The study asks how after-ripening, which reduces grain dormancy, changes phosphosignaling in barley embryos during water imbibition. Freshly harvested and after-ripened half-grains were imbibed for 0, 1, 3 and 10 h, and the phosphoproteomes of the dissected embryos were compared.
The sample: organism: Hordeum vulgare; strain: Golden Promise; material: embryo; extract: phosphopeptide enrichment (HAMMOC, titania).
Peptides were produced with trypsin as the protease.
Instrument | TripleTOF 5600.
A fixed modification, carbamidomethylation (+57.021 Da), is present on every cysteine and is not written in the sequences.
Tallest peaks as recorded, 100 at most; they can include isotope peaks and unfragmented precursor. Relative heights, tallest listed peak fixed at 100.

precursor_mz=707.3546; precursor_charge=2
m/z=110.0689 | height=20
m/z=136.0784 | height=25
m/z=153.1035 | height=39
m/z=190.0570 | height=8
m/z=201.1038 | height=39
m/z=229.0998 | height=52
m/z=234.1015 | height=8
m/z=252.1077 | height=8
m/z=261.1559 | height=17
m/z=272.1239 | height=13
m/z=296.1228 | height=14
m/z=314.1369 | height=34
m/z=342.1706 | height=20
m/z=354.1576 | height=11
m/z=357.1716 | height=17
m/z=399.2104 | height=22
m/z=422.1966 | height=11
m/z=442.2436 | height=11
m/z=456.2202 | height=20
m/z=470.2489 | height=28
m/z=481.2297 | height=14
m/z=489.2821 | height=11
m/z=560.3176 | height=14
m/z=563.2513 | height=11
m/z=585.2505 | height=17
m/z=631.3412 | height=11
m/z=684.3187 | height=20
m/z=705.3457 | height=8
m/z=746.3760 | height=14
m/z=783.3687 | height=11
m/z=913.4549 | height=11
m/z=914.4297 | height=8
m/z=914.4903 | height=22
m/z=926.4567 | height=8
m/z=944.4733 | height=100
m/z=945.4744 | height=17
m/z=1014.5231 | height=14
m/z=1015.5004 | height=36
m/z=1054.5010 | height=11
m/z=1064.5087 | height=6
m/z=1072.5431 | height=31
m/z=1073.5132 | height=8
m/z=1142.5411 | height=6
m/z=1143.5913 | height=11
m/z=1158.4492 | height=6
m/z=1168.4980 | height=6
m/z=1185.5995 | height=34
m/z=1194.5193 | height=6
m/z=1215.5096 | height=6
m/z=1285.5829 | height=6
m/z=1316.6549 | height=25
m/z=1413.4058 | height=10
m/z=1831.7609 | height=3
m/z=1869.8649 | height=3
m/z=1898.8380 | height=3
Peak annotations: 201.10 a2 | 229.10 b2 | 261.16 y2 | 272.12 int. AAE | 296.12 int. PTD-H2O | 314.14 int. PTD | 399.21 b4 | 470.25 b5 | 585.25 int. PTDAAE | 631.34 y6 | 746.38 y7 | 783.37 b8 | 926.46 y9-H2O | 944.47 y9 | 945.47 y9 iso1 | 1015.50 y10 | 1054.50 b11 | 1072.54 y11 | 1185.60 y12 | 1316.65 y13
Rank 1: PMLGAPTDAAEVNK
Estimated confidence: confident
Other possibilities: none close
PTMs: none | Formula: C60H100N16O21S | Precursor error: -1.6 ppm | Intensity explained: 57% | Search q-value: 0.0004 | Precursor neutral mass: 1412.695 Da | Order not shown by the fragments: P6-T7, A9-E11, N13-K14